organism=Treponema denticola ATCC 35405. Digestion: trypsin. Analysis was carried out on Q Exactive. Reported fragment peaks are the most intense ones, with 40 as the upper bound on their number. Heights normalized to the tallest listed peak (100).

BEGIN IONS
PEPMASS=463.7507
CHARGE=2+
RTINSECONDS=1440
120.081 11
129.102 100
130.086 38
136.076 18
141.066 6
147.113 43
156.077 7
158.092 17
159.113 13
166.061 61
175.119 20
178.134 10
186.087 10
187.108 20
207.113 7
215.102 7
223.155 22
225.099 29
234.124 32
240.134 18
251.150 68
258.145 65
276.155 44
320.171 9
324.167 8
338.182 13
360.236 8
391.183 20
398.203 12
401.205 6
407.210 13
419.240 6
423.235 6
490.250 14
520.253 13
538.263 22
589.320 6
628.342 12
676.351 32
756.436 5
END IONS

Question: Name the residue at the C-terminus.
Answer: Lysine (K)

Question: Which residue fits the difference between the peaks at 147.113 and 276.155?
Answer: Here the gap is 129.042, a match for glutamate (E) with its residue mass of 129.043.

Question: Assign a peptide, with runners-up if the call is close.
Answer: IHSVVDEK [near certain, 99%]

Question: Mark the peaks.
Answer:
129.10: y1-H2O+
130.09: y1-NH3+
147.11: y1+
159.11: internal-SV-CO
187.11: internal-SV
215.10: internal-VD
223.16: a2+
225.10: internal-HS
251.15: b2+
258.15: y2-H2O+
276.16: y2+
320.17: b3-H2O+
324.17: internal-HSV
338.18: b3+
391.18: y3+
398.20: y7-H2O++
401.21: internal-SVVD
407.21: y7++
419.24: b4-H2O+
423.24: internal-HSVV
490.25: y4+
589.32: y5+
676.35: y6+

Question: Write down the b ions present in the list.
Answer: b2 and b3.

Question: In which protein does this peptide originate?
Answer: OmpA family protein (TDE_0664, Q73PY1), residues 51 to 58.

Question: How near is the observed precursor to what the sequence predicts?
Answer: Error -0.1 ppm vs. calculated m/z 463.7507.

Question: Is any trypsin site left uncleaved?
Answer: Zero.